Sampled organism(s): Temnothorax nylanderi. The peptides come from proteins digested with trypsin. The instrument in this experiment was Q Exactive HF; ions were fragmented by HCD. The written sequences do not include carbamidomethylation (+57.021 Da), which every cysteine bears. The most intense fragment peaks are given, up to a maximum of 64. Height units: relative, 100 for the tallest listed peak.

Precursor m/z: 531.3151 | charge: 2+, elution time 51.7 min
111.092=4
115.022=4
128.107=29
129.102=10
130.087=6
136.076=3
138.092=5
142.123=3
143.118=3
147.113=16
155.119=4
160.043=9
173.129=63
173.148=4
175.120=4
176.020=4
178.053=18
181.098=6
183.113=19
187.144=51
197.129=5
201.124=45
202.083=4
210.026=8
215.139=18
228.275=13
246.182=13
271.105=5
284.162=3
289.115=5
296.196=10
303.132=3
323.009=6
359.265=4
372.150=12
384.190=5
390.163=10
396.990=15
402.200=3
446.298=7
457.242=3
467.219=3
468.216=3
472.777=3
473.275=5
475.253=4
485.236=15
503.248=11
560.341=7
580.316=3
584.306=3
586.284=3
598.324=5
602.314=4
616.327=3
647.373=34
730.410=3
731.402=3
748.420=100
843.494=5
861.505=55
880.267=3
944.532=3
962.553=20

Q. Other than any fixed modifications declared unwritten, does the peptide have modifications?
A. No modification to report.

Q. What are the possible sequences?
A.
1) VTITSNSIVK, 99%

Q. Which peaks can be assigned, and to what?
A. {"y1+ +K": 147.113, "y2+ +V": 246.182, "y3+ +I": 359.265, "y4+ +S": 446.298, "y5+ +N": 560.341, "y6+ +S": 647.373, "y7+ +T": 748.420, "y8+ +I": 861.505, "y9+ +T": 962.553, "b2+ +VT": 201.124, "b6+": 616.327, "y1-H2O+": 129.102, "y1-NH3+": 130.087, "y7-H2O+": 730.410, "y8-H2O+": 843.494, "y9-H2O++": 472.777, "b2-H2O+": 183.113, "b3-H2O+": 296.196, "b6-H2O+": 598.324, "a2+": 173.129, "int. TI-CO": 187.144, "int. TI-H2O": 197.129, "int. SN": 202.083, "int. TI": 215.139, "int. SNS-H2O": 271.105, "int. SNS": 289.115, "int. TSN": 303.132, "int. TSNS": 390.163, "int. SNSI": 402.200}

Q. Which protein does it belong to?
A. Apolipophorins (LOC112453878, A0A6J1PMU0, Temnothorax curvispinosus), residues 1798 to 1807; it is shared, with other genes numbering 1.